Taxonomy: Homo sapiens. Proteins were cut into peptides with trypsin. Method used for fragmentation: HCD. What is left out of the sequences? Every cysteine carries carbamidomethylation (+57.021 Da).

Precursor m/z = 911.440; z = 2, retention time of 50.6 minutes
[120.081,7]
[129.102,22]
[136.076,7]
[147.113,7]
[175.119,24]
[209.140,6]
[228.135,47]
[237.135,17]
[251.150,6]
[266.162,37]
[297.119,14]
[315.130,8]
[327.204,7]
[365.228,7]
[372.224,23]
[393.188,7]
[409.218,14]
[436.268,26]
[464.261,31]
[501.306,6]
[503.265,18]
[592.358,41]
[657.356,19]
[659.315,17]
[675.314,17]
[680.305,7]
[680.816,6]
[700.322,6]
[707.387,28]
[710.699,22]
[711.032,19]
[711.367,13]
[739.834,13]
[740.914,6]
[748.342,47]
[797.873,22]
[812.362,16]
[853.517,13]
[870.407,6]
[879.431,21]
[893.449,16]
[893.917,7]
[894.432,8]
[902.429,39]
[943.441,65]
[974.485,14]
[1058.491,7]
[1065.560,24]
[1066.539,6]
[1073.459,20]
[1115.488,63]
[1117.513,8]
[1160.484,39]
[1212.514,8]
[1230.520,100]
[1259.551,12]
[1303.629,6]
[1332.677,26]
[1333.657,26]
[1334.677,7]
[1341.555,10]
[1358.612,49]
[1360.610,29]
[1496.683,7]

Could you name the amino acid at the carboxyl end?
Arginine, symbol R.

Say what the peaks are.
175.119 = y1 +R, 409.218 = y3 +FS, 659.315 = y5 +SY, 943.441 = y7 +HF, 1115.488 = y9 +GD, 1230.520 = y10 +N(+0.98), 1358.612 = y11 +K, 748.342 = y12++ +H, 797.873 = y13++ +V, 228.135 = b2 +VQ, 327.204 = b3 +V, 464.261 = b4 +H, 592.358 = b5 +K, 707.387 = b6 +N(+0.98), 879.431 = b8 +GD, 1212.514 = y10-H2O, 739.834 = y12-NH3++, 436.268 = a4, 902.429 = precursor-H2O++, 209.140 = VH-CO internal, 237.135 = VH internal, 266.162 = HK internal, 365.228 = VHK internal, 120.081 = immonium F, 136.076 = immonium Y

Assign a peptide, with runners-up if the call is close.
VQVHKN(+0.98)GDHFSYFSR 0.99

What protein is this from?
DNA ligase 3 (LIG3, P49916), residues 514 to 528.